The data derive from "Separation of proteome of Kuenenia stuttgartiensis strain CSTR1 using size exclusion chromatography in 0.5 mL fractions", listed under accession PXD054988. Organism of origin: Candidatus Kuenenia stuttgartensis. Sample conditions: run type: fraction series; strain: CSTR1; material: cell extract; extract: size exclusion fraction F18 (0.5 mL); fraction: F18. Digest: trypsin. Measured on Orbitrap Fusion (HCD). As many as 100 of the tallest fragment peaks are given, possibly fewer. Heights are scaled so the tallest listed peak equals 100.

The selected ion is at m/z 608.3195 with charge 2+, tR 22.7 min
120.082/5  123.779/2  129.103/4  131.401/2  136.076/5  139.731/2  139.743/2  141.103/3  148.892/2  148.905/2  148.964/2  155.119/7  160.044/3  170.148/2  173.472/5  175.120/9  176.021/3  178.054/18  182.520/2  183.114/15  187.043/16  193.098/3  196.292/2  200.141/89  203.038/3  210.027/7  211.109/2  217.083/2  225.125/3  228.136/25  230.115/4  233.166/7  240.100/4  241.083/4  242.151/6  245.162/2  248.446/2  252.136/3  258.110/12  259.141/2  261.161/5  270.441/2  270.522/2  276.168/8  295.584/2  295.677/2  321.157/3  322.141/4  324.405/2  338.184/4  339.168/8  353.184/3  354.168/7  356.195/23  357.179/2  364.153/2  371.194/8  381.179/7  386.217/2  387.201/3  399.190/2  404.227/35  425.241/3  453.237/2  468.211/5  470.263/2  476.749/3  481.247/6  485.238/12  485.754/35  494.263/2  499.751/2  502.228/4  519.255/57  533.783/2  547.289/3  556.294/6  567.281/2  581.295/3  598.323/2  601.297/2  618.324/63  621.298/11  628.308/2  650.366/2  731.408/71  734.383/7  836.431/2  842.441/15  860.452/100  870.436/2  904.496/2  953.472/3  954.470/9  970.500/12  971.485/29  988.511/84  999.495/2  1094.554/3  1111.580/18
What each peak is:
| m/z | ion |
|---|---|
| 175.12 | y1 |
| 200.14 | a2 |
| 211.11 | b2-NH3 |
| 228.14 | b2 |
| 230.12 | QT internal |
| 240.10 | QE-H2O internal |
| 242.15 | LQ internal |
| 258.11 | QE internal |
| 259.14 | y2-NH3 |
| 276.17 | y2 |
| 338.18 | b3-H2O |
| 339.17 | b3-NH3 |
| 353.18 | LQE-H2O internal |
| 356.20 | b3 |
| 371.19 | LQE internal |
| 386.22 | y3-H2O |
| 387.20 | y3-NH3 |
| 404.23 | y3 |
| 468.21 | b4-NH3 |
| 470.26 | QELV internal |
| 485.24 | b4 |
| 485.75 | y8-H2O^2+ |
| 502.23 | y4-NH3 |
| 519.26 | y4 |
| 581.30 | b5-NH3 |
| 598.32 | b5 |
| 601.30 | y5-NH3 |
| 618.32 | y5 |
| 731.41 | y6 |
| 842.44 | y7-H2O |
| 860.45 | y7 |
| 970.50 | y8-H2O |
| 971.49 | y8-NH3 |
| 988.51 | y8 |
ID: NLQELVDQTR, very strong
PTMs: none; Theoretical neutral mass: 1214.6255 Da; Bond coverage: 8 of 9; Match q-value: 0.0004; Protein match: Glutamate--tRNA ligase (gltX, Q1PYI5); Position in protein: 341-350